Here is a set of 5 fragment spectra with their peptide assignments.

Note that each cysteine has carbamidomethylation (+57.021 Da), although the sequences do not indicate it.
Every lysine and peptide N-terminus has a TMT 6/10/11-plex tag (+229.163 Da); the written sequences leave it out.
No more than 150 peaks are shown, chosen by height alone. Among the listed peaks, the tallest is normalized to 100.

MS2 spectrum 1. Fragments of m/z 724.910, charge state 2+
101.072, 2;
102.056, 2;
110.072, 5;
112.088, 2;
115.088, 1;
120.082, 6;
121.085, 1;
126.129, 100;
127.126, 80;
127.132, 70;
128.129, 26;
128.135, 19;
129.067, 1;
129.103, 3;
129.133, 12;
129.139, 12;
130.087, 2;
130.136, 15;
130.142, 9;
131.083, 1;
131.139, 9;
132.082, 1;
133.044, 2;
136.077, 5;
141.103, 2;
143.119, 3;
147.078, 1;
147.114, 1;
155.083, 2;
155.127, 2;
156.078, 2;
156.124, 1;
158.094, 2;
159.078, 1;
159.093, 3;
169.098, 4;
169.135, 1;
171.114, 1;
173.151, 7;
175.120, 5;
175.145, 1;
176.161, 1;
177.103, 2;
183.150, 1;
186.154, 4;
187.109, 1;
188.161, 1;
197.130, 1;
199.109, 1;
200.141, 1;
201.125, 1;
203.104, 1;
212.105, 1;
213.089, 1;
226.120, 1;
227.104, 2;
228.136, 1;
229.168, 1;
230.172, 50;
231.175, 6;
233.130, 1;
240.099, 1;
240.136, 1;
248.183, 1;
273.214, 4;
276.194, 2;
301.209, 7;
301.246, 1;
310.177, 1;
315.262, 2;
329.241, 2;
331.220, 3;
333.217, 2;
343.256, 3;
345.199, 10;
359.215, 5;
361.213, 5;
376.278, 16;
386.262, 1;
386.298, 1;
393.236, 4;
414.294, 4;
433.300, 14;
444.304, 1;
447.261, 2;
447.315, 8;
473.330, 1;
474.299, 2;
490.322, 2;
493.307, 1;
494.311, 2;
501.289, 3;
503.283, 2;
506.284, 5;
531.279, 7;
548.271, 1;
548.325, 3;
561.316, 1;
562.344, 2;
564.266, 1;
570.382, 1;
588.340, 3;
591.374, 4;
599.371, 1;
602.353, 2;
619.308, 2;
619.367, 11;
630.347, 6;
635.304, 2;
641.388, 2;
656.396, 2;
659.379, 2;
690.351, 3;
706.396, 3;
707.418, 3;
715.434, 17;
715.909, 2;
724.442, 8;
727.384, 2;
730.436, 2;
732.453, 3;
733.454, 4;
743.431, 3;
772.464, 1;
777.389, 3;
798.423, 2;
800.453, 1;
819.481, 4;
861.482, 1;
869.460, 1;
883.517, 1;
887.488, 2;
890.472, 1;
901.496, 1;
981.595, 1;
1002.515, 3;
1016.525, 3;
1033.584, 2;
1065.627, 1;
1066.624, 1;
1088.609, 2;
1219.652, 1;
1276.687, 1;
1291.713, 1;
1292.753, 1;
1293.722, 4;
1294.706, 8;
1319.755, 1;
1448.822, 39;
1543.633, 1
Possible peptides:
- MLNALDDAK [90%]
Ion assignments: 376.278 [y1], 447.315 [y2], 562.344 [y3], 861.482 [y6], 1088.609 [y8], 361.213 [b1], 474.299 [b2], 588.340 [b3], 659.379 [b4], 772.464 [b5], 887.488 [b6], 1002.515 [b7], 333.217 [a1], 715.909 [parent-H2O 2+], 1448.822 [parent], 230.172 [whole tag], 126.129 [tag reporter], 127.126 [tag reporter], 127.132 [tag reporter], 128.129 [tag reporter], 128.135 [tag reporter], 129.133 [tag reporter], 129.139 [tag reporter], 130.136 [tag reporter], 130.142 [tag reporter], 131.139 [tag reporter], 231.175 [whole tag iso1]

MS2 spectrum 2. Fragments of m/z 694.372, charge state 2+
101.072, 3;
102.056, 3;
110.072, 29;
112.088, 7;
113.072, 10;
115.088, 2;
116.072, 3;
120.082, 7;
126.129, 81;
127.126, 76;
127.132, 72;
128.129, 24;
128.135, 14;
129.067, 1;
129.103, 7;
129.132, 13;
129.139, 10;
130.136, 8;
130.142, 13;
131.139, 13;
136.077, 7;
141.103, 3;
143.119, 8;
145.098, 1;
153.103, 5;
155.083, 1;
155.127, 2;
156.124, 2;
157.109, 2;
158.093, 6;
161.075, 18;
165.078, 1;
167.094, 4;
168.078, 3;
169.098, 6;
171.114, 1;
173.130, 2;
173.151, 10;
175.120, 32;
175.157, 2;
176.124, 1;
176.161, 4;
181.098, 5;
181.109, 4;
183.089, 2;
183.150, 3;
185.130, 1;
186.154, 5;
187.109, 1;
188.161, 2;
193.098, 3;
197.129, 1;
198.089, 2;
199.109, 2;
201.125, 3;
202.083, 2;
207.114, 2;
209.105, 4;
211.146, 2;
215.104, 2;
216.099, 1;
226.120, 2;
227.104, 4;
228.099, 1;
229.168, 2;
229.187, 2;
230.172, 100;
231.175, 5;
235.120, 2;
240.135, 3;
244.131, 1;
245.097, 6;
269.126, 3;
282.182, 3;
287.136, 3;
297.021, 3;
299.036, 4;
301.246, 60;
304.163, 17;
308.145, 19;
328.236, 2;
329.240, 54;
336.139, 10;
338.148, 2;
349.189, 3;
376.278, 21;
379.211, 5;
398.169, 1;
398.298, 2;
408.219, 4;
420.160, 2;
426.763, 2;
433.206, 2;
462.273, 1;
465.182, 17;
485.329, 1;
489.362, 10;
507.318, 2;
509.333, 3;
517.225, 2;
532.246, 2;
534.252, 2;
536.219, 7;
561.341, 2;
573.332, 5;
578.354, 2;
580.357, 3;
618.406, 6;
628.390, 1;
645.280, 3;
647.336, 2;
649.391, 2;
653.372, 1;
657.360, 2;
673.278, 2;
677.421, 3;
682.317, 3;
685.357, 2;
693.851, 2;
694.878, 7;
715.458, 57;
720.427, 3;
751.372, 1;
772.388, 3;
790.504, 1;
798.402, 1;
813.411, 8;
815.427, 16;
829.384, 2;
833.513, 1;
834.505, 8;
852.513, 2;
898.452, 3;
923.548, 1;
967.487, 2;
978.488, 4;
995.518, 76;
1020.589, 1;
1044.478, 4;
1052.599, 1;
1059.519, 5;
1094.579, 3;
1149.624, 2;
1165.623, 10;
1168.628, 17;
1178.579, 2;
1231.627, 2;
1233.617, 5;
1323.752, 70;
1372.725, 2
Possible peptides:
- VPM[+15.9949]PALTEER [90%]
Ion assignments: 175.120 [y1], 304.163 [y2], 433.206 [y3], 534.252 [y4], 647.336 [y5], 815.427 [y7], 408.219 [y7 2+], 1059.519 [y9], 329.240 [b1], 573.332 [b3], 157.109 [y1-H2O], 158.093 [y1-NH3], 287.136 [y2-NH3], 517.225 [y4-NH3], 798.402 [y7-NH3], 995.518 [y9-CH4SO], 509.333 [b3-CH4SO], 677.421 [b5-CH4SO], 790.504 [b6-CH4SO], 301.246 [a1], 398.298 [a2], 282.182 [int PAL], 102.056 [imm(E)], 112.088 [imm(R-NH3)], 230.172 [whole tag], 126.129 [tag reporter], 127.126 [tag reporter], 127.132 [tag reporter], 128.129 [tag reporter], 128.135 [tag reporter], 129.132 [tag reporter], 129.139 [tag reporter], 130.136 [tag reporter], 130.142 [tag reporter], 131.139 [tag reporter], 176.124 [y1 iso1], 231.175 [whole tag iso1]

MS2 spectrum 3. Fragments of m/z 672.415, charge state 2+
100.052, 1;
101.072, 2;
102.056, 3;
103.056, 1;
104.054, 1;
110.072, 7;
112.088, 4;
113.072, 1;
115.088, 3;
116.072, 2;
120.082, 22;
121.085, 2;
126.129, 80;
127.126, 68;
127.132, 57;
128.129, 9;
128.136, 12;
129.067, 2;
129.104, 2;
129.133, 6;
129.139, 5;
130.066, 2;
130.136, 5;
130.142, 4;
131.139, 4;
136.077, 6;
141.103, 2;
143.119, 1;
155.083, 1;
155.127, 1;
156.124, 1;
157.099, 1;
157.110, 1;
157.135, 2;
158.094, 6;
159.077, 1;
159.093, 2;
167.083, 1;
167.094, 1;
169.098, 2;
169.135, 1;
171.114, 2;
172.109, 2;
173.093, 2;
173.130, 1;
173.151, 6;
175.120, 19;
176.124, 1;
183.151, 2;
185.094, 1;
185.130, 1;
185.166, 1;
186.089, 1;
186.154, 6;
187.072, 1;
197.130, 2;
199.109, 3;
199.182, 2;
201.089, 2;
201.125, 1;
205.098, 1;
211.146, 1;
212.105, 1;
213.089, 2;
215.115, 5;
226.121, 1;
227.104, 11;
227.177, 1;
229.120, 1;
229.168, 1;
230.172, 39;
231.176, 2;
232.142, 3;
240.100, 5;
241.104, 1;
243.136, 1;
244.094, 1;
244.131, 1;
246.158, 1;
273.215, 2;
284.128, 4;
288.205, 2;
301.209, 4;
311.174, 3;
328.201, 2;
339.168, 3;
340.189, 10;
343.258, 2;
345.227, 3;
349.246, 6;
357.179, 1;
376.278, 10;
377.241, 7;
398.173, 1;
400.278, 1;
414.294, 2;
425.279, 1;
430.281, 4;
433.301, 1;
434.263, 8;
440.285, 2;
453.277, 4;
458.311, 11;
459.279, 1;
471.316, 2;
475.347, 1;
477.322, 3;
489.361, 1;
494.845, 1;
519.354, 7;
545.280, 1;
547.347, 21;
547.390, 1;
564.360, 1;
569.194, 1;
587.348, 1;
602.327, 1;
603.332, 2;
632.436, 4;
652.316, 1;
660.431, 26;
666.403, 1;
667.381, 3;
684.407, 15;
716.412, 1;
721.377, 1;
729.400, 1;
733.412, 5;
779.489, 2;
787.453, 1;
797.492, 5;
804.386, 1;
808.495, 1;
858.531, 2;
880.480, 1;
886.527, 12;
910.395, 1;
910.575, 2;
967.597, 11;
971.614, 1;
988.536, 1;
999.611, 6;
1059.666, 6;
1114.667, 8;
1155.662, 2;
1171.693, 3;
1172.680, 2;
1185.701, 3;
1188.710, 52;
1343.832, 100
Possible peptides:
- FGLIPELIGR [99%]
Ion assignments: 175.120 [y1], 232.142 [y2], 345.227 [y3], 458.311 [y4], 587.348 [y5], 684.407 [y6], 797.492 [y7], 910.575 [y8], 967.597 [y9], 377.241 [b1], 434.263 [b2], 547.347 [b3], 660.431 [b4], 886.527 [b6], 999.611 [b7], 157.110 [y1-H2O], 158.094 [y1-NH3], 215.115 [y2-NH3], 328.201 [y3-NH3], 666.403 [y6-H2O], 667.381 [y6-NH3], 779.489 [y7-H2O], 349.246 [a1], 519.354 [a3], 632.436 [a4], 858.531 [a6], 971.614 [a7], 1343.832 [parent], 340.189 [int IPE], 453.277 [int LIPE], 102.056 [imm(E)], 112.088 [imm(R-NH3)], 120.082 [imm(F)], 230.172 [whole tag], 126.129 [tag reporter], 127.126 [tag reporter], 127.132 [tag reporter], 128.129 [tag reporter], 128.136 [tag reporter], 129.133 [tag reporter], 129.139 [tag reporter], 130.136 [tag reporter], 130.142 [tag reporter], 131.139 [tag reporter], 121.085 [imm(F) iso1], 176.124 [y1 iso1], 231.176 [whole tag iso1]

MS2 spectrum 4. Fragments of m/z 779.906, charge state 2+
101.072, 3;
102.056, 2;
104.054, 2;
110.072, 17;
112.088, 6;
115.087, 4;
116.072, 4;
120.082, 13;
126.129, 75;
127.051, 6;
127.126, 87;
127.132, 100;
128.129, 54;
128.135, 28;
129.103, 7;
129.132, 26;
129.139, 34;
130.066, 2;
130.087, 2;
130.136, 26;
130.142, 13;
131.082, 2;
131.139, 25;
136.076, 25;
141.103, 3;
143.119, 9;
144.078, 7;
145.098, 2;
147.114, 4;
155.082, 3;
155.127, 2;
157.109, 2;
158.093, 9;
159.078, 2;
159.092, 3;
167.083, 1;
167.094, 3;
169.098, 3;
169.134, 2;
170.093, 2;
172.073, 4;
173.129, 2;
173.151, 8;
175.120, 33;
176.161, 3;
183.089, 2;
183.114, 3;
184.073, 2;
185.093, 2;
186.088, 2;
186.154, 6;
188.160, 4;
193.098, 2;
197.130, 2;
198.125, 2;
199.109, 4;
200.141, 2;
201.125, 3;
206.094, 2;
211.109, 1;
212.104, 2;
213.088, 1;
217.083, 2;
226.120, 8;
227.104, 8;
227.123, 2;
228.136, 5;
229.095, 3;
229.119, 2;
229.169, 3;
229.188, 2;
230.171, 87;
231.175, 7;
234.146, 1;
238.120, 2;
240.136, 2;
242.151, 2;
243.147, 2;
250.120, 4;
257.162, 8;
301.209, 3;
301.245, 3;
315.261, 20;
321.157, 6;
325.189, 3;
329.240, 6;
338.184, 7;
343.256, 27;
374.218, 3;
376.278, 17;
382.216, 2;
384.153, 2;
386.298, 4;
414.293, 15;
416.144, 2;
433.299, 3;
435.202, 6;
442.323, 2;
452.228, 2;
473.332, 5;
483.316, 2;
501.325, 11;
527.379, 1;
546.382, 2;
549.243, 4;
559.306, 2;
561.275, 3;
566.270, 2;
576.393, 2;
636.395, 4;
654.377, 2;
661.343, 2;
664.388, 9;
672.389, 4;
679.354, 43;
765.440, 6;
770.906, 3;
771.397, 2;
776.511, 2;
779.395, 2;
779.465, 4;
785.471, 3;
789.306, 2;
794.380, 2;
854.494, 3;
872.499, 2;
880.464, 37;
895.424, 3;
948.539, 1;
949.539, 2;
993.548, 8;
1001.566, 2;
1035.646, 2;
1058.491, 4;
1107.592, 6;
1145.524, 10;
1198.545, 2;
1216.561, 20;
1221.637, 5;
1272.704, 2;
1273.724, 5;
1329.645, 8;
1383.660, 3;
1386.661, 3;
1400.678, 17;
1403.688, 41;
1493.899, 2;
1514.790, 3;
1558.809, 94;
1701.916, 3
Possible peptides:
- LASYTDLNNYR [99%]
Ion assignments: 175.120 [y1], 338.184 [y2], 452.228 [y3], 566.270 [y4], 679.354 [y5], 794.380 [y6], 895.424 [y7], 1058.491 [y8], 1145.524 [y9], 1216.561 [y10], 343.256 [b1], 414.293 [b2], 501.325 [b3], 664.388 [b4], 765.440 [b5], 880.464 [b6], 993.548 [b7], 1107.592 [b8], 1221.637 [b9], 157.109 [y1-H2O], 158.093 [y1-NH3], 321.157 [y2-NH3], 435.202 [y3-NH3], 549.243 [y4-NH3], 1198.545 [y10-H2O], 483.316 [b3-H2O], 315.261 [a1], 386.298 [a2], 473.332 [a3], 636.395 [a4], 770.906 [parent-H2O 2+], 771.397 [parent-NH3 2+], 1558.809 [parent], 112.088 [imm(R-NH3)], 136.076 [imm(Y)], 230.171 [whole tag], 126.129 [tag reporter], 127.126 [tag reporter], 127.132 [tag reporter], 128.129 [tag reporter], 128.135 [tag reporter], 129.132 [tag reporter], 129.139 [tag reporter], 130.136 [tag reporter], 130.142 [tag reporter], 131.139 [tag reporter], 231.175 [whole tag iso1]

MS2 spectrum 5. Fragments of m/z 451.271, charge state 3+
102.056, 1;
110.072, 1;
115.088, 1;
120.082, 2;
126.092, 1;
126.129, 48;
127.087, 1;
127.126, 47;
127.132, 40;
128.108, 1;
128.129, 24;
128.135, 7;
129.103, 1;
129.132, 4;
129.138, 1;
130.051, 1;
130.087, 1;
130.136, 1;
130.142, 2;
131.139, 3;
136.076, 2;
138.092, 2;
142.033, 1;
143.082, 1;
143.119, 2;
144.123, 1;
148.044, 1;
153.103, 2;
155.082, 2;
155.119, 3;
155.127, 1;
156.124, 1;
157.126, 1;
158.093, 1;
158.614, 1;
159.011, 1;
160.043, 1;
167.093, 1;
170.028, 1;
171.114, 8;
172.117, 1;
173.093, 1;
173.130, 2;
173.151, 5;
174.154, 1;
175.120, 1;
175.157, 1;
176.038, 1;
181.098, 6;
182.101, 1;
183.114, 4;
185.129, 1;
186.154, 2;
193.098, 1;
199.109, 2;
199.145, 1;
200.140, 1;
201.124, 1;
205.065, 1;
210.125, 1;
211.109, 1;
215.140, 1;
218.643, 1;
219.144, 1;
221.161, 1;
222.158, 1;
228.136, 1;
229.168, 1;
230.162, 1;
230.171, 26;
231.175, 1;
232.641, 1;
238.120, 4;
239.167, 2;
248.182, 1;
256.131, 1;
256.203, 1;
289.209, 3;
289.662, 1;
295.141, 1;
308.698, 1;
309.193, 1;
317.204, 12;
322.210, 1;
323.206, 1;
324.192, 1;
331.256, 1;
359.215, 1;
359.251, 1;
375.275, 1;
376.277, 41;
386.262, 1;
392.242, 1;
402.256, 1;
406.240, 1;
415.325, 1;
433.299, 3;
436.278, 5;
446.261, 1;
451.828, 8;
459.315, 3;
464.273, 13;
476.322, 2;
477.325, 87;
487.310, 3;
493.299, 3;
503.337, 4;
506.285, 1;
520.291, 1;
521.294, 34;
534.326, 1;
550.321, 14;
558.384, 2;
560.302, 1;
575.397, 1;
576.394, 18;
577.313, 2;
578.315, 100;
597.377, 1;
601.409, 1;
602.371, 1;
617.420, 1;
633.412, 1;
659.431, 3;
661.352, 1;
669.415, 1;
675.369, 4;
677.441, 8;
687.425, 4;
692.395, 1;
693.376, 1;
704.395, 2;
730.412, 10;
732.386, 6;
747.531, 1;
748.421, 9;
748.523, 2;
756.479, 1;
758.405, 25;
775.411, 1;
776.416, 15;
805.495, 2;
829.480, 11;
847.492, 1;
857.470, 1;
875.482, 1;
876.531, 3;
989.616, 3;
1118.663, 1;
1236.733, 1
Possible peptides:
- SFGGPTVTK [99%]
Ion assignments: 376.277 [y1], 477.325 [y2], 239.167 [y2 2+], 576.394 [y3], 677.441 [y4], 317.204 [b1], 464.273 [b2], 521.294 [b3], 578.315 [b4], 675.369 [b5], 776.416 [b6], 875.482 [b7], 359.251 [y1-NH3], 459.315 [y2-H2O], 230.162 [y2-H2O 2+], 558.384 [y3-H2O], 659.431 [y4-H2O], 756.479 [y5-H2O], 446.261 [b2-H2O], 560.302 [b4-H2O], 758.405 [b6-H2O], 857.470 [b7-H2O], 289.209 [a1], 436.278 [a2], 493.299 [a3], 550.321 [a4], 748.421 [a6], 847.492 [a7], 127.087 [int GP-CO], 155.082 [int GP], 171.114 [int PT-CO], 173.130 [int TV-CO], 181.098 [int PT-H2O], 183.114 [int TV-H2O], 199.109 [int PT], 201.124 [int TV], 238.120 [int GPT-H2O], 256.131 [int GPT], 120.082 [imm(F)], 230.171 [whole tag], 126.129 [tag reporter], 127.126 [tag reporter], 127.132 [tag reporter], 128.129 [tag reporter], 128.135 [tag reporter], 129.132 [tag reporter], 129.138 [tag reporter], 130.136 [tag reporter], 130.142 [tag reporter], 131.139 [tag reporter], 172.117 [int PT-CO iso1], 182.101 [int PT-H2O iso1], 231.175 [whole tag iso1]

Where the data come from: This one is from Cupriavidus necator H16. The proteins had been digested by trypsin. The instrument in this experiment was Q Exactive. Peaks come from MaxQuant's processed lists, in which most multiply charged fragments are given as 1+.